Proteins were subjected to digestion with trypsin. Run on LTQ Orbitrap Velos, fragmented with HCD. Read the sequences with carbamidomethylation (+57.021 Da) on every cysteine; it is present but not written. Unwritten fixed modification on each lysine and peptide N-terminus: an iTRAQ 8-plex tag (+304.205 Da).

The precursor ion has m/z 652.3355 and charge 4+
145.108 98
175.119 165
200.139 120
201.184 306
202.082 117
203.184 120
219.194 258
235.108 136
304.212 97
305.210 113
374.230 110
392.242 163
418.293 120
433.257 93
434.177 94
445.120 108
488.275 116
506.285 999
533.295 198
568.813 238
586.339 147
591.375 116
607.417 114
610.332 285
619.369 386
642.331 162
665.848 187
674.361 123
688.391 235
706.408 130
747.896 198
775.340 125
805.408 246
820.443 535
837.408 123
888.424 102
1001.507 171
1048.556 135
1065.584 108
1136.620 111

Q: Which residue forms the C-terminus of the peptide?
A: Residue: arginine (R).

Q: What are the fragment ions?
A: y1 = 175.119, int. SN = 202.082, y2^2+ = 304.212, tag ion = 305.210, b1 = 392.242, y4^2+ = 433.257, b2-H2O = 488.275, b2 = 506.285, y6^2+ = 533.295, y7^2+ = 568.813, a3 = 591.375, y2 = 607.417, y8-CH4SO^2+ = 610.332, b3 = 619.369, y8^2+ = 642.331, b4-H2O = 688.391, b4 = 706.408, y11-CH4SO^2+ = 805.408, b5 = 820.443, y11^2+ = 837.408, b7 = 1048.556, y6 = 1065.584, y7 = 1136.620

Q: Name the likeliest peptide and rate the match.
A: SNLSNIDFQM(ox)AAEEEKR
Probability correct: 99%

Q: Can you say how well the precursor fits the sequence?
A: Error in ppm: -5.3 (calculated m/z 652.3390).

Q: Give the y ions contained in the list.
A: y1, y2, y4, y6, y7, y8 and y11.

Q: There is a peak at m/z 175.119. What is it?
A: At m/z 175.119 the ion is y1, which denotes the last residue (R), charge 1+.

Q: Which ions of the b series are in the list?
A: b1, b2, b3, b4, b5 and b7.